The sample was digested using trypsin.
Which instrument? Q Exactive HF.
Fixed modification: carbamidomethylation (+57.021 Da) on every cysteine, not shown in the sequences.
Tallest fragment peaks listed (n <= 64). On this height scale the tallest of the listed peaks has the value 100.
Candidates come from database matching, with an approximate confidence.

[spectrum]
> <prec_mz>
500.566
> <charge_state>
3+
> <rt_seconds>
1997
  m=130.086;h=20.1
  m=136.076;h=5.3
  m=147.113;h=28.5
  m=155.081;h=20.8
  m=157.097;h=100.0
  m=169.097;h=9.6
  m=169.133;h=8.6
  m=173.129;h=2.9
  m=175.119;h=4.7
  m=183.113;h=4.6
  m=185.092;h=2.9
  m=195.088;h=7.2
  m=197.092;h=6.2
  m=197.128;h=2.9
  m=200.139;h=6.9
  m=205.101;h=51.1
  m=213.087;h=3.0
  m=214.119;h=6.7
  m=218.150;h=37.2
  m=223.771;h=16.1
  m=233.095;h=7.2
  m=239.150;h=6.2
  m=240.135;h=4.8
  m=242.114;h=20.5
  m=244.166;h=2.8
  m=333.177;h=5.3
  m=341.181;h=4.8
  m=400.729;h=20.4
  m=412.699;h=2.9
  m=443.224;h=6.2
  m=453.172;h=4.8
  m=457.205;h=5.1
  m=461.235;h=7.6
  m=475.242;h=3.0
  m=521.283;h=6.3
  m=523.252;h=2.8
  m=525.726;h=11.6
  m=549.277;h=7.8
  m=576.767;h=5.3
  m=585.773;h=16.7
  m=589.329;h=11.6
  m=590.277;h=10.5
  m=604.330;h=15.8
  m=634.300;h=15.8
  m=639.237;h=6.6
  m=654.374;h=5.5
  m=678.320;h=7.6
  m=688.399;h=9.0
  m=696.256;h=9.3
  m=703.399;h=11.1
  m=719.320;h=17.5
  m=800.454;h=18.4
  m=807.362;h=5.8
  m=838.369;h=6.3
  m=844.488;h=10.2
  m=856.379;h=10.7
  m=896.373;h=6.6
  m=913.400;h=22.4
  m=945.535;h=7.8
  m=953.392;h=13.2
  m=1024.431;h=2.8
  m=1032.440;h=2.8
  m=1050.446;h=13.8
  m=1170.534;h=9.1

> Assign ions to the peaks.
y1 147.113 | y2 218.150 | y3 333.177 | y4 461.235 | y5 590.277 | y6 719.320 | y7 856.379 | y8 913.400 | y8(2+) 457.205 | y11 1170.534 | y11(2+) 585.773 | y12(2+) 634.300 | b2 233.095 | y1-17 130.086 | y2-18 200.139 | y4-18 443.224 | y7-18 838.369 | y8-17 896.373 | y11-18(2+) 576.767 | a2 205.101 | int. PGS 242.114 | int. GHEE 453.172 | int. PGSLGH 549.277

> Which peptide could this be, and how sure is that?
TMPGSLGHEEQDAK (prob. 99%)

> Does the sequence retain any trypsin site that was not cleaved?
No missed sites.

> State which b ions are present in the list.
b2.

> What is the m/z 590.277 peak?
The peak at m/z 590.277 comes from y5, that is, the last 5 residues (EQDAK), charge 1+.